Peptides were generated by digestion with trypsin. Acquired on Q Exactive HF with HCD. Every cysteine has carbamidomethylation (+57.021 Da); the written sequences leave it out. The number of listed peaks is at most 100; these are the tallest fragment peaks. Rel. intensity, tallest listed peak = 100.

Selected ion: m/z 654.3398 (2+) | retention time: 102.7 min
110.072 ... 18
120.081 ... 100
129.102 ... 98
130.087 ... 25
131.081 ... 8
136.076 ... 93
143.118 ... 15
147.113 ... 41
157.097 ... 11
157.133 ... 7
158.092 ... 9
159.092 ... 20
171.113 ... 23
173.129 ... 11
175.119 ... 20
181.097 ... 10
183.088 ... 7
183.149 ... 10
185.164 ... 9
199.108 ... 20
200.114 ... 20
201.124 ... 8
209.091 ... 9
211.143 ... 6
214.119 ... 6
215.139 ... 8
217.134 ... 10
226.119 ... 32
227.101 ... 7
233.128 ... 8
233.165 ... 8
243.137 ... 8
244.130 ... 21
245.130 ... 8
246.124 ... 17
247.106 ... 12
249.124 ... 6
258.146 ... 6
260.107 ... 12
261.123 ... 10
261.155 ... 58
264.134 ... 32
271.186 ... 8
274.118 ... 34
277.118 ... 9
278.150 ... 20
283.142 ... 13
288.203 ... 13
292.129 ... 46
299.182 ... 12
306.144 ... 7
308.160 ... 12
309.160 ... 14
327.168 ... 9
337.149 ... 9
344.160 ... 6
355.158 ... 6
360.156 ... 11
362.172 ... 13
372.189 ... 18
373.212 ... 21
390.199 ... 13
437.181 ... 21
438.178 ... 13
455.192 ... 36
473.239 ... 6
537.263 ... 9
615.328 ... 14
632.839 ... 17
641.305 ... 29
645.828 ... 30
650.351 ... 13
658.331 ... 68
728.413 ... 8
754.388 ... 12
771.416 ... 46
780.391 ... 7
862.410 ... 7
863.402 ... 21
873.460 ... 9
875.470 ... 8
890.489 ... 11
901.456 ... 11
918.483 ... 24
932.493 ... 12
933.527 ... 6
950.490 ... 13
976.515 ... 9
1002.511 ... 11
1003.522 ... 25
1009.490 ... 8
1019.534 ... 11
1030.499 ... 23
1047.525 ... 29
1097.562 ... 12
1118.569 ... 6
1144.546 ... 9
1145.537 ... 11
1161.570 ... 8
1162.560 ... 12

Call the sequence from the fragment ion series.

The precursor ion at m/z 654.3398 carries charge 2+, so its neutral mass is 1306.665 Da.

The y ladder begins at 19.018 (water plus a proton) and is read from the C-terminus:
y1 147.113: +128.095 = K
y2 261.155: +114.042 = N
y3 390.199: +129.044 = E
y4 537.263: +147.064 = F
y5 650.351: +113.088 = L/I
y ion 1009.490: +359.139 = an unresolved gap
From the last y ion up to MH+: 298.18 = an unresolved gap

For the b series, read from the N-terminus and start from a proton (1.007):
b ion 200.114: +199.107 = a gap (could be A + Q, in either order)
b ion 299.182: +99.068 = V
b ion 658.331: +359.149 = an unresolved gap
b ion 771.416: +113.085 = L/I
b ion 918.483: +147.067 = F
b ion 1047.525: +129.042 = E
b ion 1161.570: +114.045 = N
What is left from the last b ion to MH+ less water: 128.09 = K

What the steps support is [gap 199.107]V[gap 359.149]LFENK; they leave the rest open. I and L are not distinguished.

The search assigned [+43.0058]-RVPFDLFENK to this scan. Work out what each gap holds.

[+43.0058]-R weighs 199.107, for the gap of 199.107.
PFD weighs 359.148, for the gap of 359.149.
Total: 1306.667 Da calculated, 1306.665 Da from the precursor.

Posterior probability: 85%
Assignments:
120.081	F immonium
129.102	y1-H2O+
130.087	y1-NH3+
147.113	y1+
200.114	b1+
244.130	y2-NH3+
261.155	y2+
271.186	a2+
299.182	b2+
360.156	internal PFD
372.189	y3-H2O+
390.199	y3+
473.239	internal PFDL
537.263	y4+
641.305	b5-NH3+
645.828	precursor-NH3++
650.351	y5+
658.331	b5+
754.388	b6-NH3+
771.416	b6+
890.489	a7+
901.456	b7-NH3+
918.483	b7+
1009.490	y8+
1019.534	a8+
1030.499	b8-NH3+
1047.525	b8+
1144.546	b9-NH3+
1161.570	b9+